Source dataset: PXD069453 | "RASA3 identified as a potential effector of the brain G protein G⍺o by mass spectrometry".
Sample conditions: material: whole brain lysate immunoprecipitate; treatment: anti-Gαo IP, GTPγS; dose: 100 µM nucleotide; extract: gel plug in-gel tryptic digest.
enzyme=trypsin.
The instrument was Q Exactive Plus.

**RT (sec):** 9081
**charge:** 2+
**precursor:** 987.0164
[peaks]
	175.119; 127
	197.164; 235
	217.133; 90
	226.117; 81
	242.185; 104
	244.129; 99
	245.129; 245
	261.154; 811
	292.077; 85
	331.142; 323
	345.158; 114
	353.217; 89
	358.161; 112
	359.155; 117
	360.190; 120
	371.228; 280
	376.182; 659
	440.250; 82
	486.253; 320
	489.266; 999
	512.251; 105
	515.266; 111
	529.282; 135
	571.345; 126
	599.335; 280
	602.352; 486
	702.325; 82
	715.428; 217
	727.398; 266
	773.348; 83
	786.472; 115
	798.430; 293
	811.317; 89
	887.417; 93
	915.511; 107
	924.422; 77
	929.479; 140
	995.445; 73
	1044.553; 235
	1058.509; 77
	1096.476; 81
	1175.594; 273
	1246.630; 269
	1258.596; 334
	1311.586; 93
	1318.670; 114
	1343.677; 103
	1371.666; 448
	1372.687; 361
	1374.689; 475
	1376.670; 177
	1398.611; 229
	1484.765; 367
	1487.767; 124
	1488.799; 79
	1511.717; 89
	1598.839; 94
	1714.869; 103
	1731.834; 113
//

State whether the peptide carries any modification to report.
No reportable modification.

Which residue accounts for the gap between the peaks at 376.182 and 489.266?
They sit 113.084 apart, and that matches leucine or isoleucine (L/I) (residue mass 113.084).

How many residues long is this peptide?
18 residues.

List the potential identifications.
KIEDLGAAMEEALILDNK
Confidence: 99%

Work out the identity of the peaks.
242.185: b2
244.129: y2-NH3
261.154: y2
331.142: int GAAM
353.217: b3-H2O
358.161: int IED
359.155: y3-NH3
371.228: b3
376.182: y3
486.253: b4
489.266: y4
571.345: a5
599.335: b5
602.352: y5
715.428: y6
727.398: b7
786.472: y7
798.430: b8
915.511: y8
929.479: b9
1044.553: y9
1058.509: b10
1175.594: y10
1246.630: y11
1258.596: b12
1343.677: a13
1371.666: b13
1374.689: y13
1484.765: b14
1487.767: y14
1731.834: y16